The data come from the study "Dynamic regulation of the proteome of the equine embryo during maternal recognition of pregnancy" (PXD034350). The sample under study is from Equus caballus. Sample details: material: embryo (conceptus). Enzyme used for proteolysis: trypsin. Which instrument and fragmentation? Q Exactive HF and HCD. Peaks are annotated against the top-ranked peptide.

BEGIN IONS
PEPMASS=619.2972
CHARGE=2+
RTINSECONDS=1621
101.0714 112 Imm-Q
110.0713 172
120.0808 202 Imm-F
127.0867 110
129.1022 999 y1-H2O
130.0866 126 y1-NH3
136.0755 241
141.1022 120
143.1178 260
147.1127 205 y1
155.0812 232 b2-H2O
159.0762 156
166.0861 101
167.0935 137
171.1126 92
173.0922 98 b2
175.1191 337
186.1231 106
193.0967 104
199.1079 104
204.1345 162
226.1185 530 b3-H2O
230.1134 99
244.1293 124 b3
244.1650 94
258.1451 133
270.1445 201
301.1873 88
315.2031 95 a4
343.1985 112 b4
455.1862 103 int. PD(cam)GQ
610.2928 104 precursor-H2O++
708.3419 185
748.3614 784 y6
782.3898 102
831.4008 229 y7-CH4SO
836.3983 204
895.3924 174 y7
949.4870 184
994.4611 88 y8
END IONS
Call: ATAVM(ox)PD(cam)GQFK [70%]